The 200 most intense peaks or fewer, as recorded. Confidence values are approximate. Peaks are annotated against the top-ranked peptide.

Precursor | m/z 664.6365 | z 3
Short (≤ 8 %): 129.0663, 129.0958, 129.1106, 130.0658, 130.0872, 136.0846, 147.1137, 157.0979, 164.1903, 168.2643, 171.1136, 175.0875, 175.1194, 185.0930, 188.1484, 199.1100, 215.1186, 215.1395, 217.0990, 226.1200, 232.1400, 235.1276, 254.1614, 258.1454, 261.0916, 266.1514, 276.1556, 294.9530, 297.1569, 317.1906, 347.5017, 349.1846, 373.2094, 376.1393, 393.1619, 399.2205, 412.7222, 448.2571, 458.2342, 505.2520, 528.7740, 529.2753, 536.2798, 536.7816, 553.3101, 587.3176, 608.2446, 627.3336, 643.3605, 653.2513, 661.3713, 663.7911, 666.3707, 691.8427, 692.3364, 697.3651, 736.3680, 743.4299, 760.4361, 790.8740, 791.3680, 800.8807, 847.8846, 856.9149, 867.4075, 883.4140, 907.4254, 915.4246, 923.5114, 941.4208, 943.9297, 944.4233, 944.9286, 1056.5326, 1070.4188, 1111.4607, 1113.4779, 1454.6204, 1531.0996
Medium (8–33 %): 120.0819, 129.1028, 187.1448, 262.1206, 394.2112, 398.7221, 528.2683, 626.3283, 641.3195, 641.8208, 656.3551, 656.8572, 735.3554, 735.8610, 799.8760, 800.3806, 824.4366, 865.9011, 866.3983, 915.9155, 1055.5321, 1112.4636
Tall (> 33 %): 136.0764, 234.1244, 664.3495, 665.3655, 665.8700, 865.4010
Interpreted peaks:
y(1) +K 147.1137
y(2) +E 276.1556
y(8) 1055.5321
y(8) 2+ 528.2683
y(10) 2+ +PE 641.3195
y(11) 2+ +T 691.8427
y(12) 2+ +S 735.3554
y(13) 2+ +E 799.8760
y(14) 2+ +M 865.4010
b(2) +NF 262.1206
b(3) +M 393.1619
y(1)-H2O 129.1028
y(1)-NH3 130.0872
y(2)-H2O 258.1454
y(13)-H2O 2+ 790.8740
b(3)-NH3 376.1393
a(2) 234.1244
Imm-F 120.0819
a(2) M+1 235.1276
y(8) 2+ M+1 528.7740
y(10) 2+ M+1 641.8208
y(12) 2+ M+1 735.8610
y(12) 2+ M+2 736.3680
y(13) 2+ M+1 800.3806
y(13) 2+ M+2 800.8807
y(14) 2+ M+1 865.9011
y(14) 2+ M+2 866.3983
y(8) M+1 1056.5326
Peptide candidates:
* NFMESTPEPRPNEWEK selected as M+1 (strong, 90%)
Modifications: none; Formula: C87H127N23O29S; Matched intensity: 39%; Bond coverage: 8 of 15; Protein match: Band 4.1-like protein 2 (EPB41L2, O43491); Residues: 654-669; Taxon: Homo sapiens; Order not shown by the fragments: N1-F2, P7-E8, P9-W14

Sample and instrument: Sample from Homo sapiens. Digested with trypsin. The data were collected using HCD fragmentation.